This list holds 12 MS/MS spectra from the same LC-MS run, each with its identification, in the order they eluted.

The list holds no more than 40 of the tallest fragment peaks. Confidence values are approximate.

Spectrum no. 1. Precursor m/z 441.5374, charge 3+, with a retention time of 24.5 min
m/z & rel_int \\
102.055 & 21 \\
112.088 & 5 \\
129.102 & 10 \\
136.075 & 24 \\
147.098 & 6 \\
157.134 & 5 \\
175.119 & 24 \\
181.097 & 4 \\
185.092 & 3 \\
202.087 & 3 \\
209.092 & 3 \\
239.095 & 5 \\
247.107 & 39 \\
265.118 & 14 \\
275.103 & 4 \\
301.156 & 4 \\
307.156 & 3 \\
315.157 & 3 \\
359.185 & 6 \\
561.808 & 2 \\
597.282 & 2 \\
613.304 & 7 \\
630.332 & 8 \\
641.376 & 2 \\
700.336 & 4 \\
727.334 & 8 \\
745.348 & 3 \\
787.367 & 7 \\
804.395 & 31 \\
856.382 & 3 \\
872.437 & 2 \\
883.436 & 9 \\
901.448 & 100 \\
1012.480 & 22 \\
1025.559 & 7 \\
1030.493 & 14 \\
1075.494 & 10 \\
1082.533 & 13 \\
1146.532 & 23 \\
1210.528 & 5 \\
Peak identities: y8 = 901.448, y7 = 804.395, y1 = 175.119, imm Y = 136.075, y9-18 = 1012.480, a1 = 102.055, y9 = 1030.493, a2 = 265.118, y8-18 = 883.436, y5 = 630.332, y5-17 = 613.304, y7-17 = 787.367, y6^2 = 359.185, imm R-17 = 112.088, y8^3 = 301.156, b2-18 = 275.103, y6-17 = 700.336, int. PS = 185.092, y5-17^2 = 307.156, y10^2 = 597.282
Matches:
1. EYEPSSPRSDR	99%
Mods: none
Calculated monoisotopic mass: 1321.5899 Da
Error: +0.4 ppm
Explained intensity: 66%

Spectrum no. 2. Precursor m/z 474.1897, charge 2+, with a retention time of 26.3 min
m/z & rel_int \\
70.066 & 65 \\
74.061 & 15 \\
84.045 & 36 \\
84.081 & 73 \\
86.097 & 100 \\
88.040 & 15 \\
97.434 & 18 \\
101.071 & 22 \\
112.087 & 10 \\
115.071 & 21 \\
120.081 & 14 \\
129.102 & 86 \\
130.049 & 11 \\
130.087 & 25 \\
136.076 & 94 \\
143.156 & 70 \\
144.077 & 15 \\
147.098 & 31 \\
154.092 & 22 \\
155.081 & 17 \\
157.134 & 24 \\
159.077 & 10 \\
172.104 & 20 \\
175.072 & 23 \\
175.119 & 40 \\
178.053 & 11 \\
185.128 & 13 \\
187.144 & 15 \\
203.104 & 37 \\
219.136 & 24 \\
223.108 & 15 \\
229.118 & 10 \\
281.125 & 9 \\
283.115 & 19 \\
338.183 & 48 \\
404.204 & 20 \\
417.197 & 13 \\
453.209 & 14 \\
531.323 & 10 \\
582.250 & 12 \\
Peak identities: imm Y = 136.076, y2 = 338.183, y1 = 175.119, imm E-18 = 84.045, a2 = 175.072, y4-17^2 = 283.115, a1 = 88.040, y3 = 453.209, y4 = 582.250, imm R-17 = 112.087
Matches:
1. DSYEDYR	98%
Mods: none
Calculated monoisotopic mass: 946.3668 Da
Error: -2.1 ppm
Explained intensity: 27%

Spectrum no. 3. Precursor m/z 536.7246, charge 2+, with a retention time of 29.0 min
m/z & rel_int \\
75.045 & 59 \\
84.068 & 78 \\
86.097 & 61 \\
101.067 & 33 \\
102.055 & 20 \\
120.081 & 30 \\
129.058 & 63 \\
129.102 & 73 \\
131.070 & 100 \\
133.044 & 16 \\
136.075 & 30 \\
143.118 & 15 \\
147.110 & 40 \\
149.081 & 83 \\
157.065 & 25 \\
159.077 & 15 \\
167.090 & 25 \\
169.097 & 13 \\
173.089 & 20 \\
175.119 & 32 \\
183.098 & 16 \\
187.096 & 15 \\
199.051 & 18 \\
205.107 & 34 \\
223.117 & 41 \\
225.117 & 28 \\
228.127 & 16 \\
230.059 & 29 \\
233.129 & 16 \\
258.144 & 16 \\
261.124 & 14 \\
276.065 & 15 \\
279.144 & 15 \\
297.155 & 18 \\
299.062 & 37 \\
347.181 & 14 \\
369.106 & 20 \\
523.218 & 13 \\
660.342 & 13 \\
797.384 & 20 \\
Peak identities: y1-18 = 129.102, y1 = 147.110, imm F = 120.081, imm Y = 136.075, y6 = 797.384, y2-17 = 258.144, a1 = 133.044, b2 = 276.065
Matches:
1. C[Carbamidomethyl]DPYFDQK	90%
Mods: carbamidomethylation on C1
Calculated monoisotopic mass: 1071.4331 Da
Error: +1.4 ppm
Explained intensity: 19%

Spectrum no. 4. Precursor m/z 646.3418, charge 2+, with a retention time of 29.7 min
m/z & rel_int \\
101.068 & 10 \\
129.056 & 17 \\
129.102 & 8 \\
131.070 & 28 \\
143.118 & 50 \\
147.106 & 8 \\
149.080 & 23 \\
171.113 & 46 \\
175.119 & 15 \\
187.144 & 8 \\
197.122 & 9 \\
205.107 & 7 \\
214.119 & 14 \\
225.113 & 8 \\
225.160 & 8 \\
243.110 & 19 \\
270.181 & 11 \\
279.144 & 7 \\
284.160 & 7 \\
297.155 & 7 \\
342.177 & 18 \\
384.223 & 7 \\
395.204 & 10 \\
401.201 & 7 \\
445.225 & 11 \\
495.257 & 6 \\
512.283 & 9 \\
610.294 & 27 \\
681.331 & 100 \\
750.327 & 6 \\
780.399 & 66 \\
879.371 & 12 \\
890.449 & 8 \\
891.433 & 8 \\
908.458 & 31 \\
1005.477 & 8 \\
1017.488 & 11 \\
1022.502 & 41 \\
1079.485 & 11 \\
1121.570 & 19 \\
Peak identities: y6 = 681.331, y7 = 780.399, a2 = 143.118, b2 = 171.113, y9 = 1022.502, y8 = 908.458, y5 = 610.294, y10 = 1121.570, int. NQ = 243.110, int. VNQ = 342.177, y1 = 175.119, int. VN = 214.119, b3 = 270.181, y3 = 395.204, b5 = 512.283, y9-17 = 1005.477, y8-17 = 891.433, y8-18 = 890.449, b4 = 384.223, b5-17 = 495.257
Matches:
1. AVVNQVATNGYR	99%
Mods: none
Calculated monoisotopic mass: 1290.6680 Da
Error: +0.8 ppm
Explained intensity: 71%

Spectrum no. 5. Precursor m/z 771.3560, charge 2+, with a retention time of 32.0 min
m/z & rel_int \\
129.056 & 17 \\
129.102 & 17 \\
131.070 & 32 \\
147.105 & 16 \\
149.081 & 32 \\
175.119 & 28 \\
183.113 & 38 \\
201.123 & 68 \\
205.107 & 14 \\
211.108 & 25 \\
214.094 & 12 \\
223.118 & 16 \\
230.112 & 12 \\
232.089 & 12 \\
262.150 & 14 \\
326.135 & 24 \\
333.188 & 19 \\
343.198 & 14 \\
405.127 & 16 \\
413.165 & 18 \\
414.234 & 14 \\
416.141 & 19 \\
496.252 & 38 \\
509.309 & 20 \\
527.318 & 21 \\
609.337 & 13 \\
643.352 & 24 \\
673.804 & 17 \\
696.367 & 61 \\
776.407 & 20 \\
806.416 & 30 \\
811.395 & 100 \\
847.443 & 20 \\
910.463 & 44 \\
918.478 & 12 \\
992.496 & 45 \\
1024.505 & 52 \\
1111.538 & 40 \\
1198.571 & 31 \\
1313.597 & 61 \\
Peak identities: y7 = 811.395, a2 = 201.123, y12 = 1313.597, y6 = 696.367, y9 = 1024.505, y8 = 910.463, y10 = 1111.538, y4 = 496.252, y11 = 1198.571, y1 = 175.119, b2-18 = 211.108, b3-18 = 326.135, y3 = 333.188, b4-18 = 413.165, y2 = 262.150, y5 = 609.337
Matches:
1. EVDSSNVDSIYASR	99%
Mods: none
Calculated monoisotopic mass: 1540.7005 Da
Error: -2.0 ppm
Explained intensity: 56%

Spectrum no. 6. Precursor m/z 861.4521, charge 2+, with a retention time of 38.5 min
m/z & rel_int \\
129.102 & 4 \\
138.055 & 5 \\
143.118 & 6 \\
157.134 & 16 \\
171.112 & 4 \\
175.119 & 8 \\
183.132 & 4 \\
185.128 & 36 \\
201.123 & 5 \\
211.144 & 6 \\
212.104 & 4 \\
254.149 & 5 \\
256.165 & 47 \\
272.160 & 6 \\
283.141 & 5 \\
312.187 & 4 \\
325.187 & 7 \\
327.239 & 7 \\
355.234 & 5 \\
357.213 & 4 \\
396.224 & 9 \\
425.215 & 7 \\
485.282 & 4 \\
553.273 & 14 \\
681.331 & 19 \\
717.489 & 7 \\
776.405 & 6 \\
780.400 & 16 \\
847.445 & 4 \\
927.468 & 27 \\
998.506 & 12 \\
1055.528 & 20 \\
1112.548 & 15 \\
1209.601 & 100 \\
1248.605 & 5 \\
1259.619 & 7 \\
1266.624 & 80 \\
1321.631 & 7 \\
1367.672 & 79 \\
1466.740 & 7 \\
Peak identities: y12 = 1209.601, y13 = 1266.624, y14 = 1367.672, b3 = 256.165, b2 = 185.128, y8 = 927.468, y10 = 1055.528, y6 = 681.331, a2 = 157.134, y7 = 780.400, y11 = 1112.548, y5 = 553.273, y9 = 998.506, y1 = 175.119, y15 = 1466.740, y3 = 425.215, a4 = 327.239, int. AV-28 = 143.118, int. AVT = 272.160, y13-18 = 1248.605, int. VT = 201.123, int. PGGA = 283.141, b4 = 355.234, int. AVT-18 = 254.149, int. GPG = 212.104, int. AV = 171.112
Matches:
1. ALAVTGPGGAFVQGASYR	99%
Mods: none
Calculated monoisotopic mass: 1720.8897 Da
Error: -0.0 ppm
Explained intensity: 88%

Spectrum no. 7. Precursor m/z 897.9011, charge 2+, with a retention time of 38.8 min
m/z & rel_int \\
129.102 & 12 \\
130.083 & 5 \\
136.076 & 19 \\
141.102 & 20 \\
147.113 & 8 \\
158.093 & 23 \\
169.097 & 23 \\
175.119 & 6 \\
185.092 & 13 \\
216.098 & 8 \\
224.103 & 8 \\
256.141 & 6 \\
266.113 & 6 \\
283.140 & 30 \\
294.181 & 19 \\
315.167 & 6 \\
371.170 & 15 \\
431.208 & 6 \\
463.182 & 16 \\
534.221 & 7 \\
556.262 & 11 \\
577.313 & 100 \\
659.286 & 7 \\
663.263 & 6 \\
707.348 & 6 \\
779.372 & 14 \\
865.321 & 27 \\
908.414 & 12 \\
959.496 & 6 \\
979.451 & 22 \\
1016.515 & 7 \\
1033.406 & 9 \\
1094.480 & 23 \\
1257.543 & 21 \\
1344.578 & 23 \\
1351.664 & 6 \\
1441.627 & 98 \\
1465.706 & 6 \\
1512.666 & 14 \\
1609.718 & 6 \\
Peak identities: y4 = 577.313, y12 = 1441.627, b3 = 283.140, y9 = 1094.480, int. AP = 169.097, a2 = 158.093, y11 = 1344.578, y8 = 979.451, y10 = 1257.543, int. AP-28 = 141.102, y2 = 294.181, imm Y = 136.076, int. PSYD = 463.182, y13 = 1512.666, y6 = 779.372, int. PS = 185.092, y1-18 = 129.102, y7 = 908.414, y1 = 147.113, int. PSYDA = 534.221, int. PSYDAE = 663.263, int. PWF = 431.208, y14 = 1609.718, b3-17 = 266.113
Matches:
1. NAPAPSYDAESDPWFK	99%
Mods: none
Calculated monoisotopic mass: 1793.7897 Da
Error: -1.1 ppm
Explained intensity: 79%

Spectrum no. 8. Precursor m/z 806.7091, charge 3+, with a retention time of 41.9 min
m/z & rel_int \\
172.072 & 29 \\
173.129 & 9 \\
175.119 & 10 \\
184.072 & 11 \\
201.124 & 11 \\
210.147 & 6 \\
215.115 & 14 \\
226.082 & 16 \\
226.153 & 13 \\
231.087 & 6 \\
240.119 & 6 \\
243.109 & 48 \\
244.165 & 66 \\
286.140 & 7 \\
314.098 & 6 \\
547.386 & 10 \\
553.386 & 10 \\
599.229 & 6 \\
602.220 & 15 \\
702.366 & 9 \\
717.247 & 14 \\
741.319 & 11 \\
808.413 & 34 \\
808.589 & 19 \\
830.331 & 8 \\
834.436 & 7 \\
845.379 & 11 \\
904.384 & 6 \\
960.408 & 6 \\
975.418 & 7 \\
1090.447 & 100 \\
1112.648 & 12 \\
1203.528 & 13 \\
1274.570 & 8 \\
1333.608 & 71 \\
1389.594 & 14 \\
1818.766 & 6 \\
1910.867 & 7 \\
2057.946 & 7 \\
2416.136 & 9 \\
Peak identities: y11 = 1333.608, y2 = 244.165, b3 = 243.109, b2 = 172.072, b3-17 = 226.082, a3 = 215.115, y7 = 845.379, int. PYIDHD = 741.319, int. VDA = 286.140, y8 = 960.408
Matches:
1. NGALDDTVDALPYIDHDYADPK	90%
Mods: none
Calculated monoisotopic mass: 2417.1023 Da
Error: +1.3 ppm
Explained intensity: 41%

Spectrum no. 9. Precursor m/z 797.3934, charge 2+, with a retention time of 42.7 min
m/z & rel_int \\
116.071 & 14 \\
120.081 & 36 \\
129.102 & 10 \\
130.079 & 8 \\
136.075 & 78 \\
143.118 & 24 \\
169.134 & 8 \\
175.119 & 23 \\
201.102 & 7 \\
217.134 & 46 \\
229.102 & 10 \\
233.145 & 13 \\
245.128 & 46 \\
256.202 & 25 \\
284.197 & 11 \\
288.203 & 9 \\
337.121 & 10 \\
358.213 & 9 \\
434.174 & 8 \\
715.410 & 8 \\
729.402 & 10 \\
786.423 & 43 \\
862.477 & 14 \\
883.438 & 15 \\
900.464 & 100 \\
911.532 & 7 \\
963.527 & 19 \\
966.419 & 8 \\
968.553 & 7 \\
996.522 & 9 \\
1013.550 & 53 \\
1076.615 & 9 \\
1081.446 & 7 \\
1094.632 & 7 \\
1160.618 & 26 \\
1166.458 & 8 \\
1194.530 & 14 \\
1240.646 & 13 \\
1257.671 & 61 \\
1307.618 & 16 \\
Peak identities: y8 = 900.464, imm Y = 136.075, y11 = 1257.671, y9 = 1013.550, int. PF = 245.128, int. PF-28 = 217.134, y7 = 786.423, imm F = 120.081, y10 = 1160.618, y1 = 175.119, y8-17 = 883.438, y11-17 = 1240.646, y6 = 729.402, b2 = 337.121, int. PFI = 358.213, y2 = 288.203, y9-17 = 996.522, b3 = 434.174
Matches:
1. [Acetyl]-MYPFINGGQQQLR	99%
Mods: acetylation on the N-terminus
Calculated monoisotopic mass: 1592.7769 Da
Error: -2.9 ppm
Explained intensity: 70%

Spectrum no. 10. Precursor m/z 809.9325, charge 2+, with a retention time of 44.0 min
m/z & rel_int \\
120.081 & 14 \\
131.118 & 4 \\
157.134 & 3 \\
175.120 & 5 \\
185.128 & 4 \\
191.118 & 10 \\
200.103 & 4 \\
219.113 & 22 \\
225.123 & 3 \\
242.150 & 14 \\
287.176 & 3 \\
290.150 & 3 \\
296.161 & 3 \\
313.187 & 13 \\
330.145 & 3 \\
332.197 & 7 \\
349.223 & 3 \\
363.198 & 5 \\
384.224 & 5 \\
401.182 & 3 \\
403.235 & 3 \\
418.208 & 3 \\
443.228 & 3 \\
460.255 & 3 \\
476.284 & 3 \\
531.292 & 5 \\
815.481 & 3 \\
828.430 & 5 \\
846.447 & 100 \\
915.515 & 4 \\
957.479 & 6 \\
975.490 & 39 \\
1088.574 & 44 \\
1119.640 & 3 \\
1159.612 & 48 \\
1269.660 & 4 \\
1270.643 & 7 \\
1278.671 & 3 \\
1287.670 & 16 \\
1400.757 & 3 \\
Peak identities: y7 = 846.447, y10 = 1159.612, y9 = 1088.574, y8 = 975.490, b2 = 219.113, y11 = 1287.670, int. LQ = 242.150, imm F = 120.081, int. ALQ = 313.187, a2 = 191.118, b3 = 332.197, y11-17 = 1270.643, y8-18 = 957.479, int. ALQA = 384.224, y3 = 363.198, y7-18 = 828.430, b5 = 531.292, y1 = 175.120, y11-18 = 1269.660, int. AL = 185.128, int. QA = 200.103, y4 = 476.284, b4-17 = 443.228, b4 = 460.255, y12 = 1400.757, int. AL-28 = 157.134
Matches:
1. FALQALEPSWITSR	99%
Mods: none
Calculated monoisotopic mass: 1617.8515 Da
Error: -0.6 ppm
Explained intensity: 90%

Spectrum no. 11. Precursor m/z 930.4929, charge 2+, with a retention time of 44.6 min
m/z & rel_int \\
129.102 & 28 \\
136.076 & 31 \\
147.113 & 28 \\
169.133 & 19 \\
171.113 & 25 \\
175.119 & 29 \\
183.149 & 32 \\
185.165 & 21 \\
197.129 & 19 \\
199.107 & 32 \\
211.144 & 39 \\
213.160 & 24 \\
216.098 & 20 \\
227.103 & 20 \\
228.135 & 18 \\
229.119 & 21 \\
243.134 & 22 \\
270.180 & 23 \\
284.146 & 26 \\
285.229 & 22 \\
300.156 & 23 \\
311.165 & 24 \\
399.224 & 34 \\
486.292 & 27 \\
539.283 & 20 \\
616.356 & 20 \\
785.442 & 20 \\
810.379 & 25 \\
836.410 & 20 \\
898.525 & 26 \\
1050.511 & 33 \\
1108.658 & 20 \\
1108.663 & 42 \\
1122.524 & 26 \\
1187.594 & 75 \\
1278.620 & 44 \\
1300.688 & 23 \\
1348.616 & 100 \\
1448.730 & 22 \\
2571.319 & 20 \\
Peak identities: y11 = 1278.620, y9 = 1050.511, y1 = 147.113, y1-18 = 129.102, b2 = 213.160, b3 = 270.180, y13 = 1448.730, a2 = 185.165, y7 = 836.410
Matches:
1. LVGAAGIDIDVDDFLAQK	90%
Mods: none
Calculated monoisotopic mass: 1858.9676 Da
Error: +1.9 ppm
Explained intensity: 21%

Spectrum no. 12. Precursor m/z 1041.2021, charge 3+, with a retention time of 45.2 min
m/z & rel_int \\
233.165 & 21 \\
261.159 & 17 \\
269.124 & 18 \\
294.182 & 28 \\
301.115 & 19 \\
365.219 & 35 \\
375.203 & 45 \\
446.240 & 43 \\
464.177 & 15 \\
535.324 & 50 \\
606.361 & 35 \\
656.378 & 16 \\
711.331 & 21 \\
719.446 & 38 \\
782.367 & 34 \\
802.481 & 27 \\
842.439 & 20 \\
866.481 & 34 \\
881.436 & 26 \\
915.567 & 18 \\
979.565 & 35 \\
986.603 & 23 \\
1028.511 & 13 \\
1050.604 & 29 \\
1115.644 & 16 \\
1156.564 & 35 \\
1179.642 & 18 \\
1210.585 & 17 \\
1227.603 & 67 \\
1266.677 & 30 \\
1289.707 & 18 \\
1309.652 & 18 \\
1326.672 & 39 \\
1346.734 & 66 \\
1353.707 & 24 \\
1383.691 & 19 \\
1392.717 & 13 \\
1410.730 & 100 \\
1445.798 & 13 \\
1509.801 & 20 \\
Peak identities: y14 = 1410.730, b12 = 1227.603, y14-64 = 1346.734, y5 = 535.324, b3 = 375.203, b4 = 446.240, b13 = 1326.672, y7 = 719.446, y6 = 606.361, y3 = 365.219, y9 = 979.565, b11 = 1156.564, y8 = 866.481, y12 = 1266.677, y10 = 1050.604, y2 = 294.182, y8-64 = 802.481, y13 = 1353.707, y10-64 = 986.603, a2 = 233.165, y15 = 1509.801, b8 = 842.439, b14 = 1383.691, b13-17 = 1309.652, y11 = 1179.642, y13-64 = 1289.707, y9-64 = 915.567, b2 = 261.159, b12-17 = 1210.585, b6 = 656.378, y11-64 = 1115.644, b10 = 1028.511, y14-18 = 1392.717, y15-64 = 1445.798
Matches:
1. LFNAPIGEGEQAVGAGTVGSSEAIM[Oxidation]LAGLAFK	99%
Mods: oxidation on M25
Calculated monoisotopic mass: 3120.5802 Da
Error: +1.4 ppm
Explained intensity: 89%

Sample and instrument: The study examines the role of acylamino acid-releasing enzymes (AARE), proteases acting on oxidized proteins, in plant ageing in the moss Physcomitrella and in Arabidopsis. Proteomics here covers immunoprecipitations of Citrine-tagged PpAARE isoforms from Physcomitrella protonema to identify the tagged protein and its interaction partners, including other AARE isoforms. The sample: organism: Physcomitrella patens. The proteins were cleaved with trypsin. The experiment used Q Exactive as its mass spectrometer.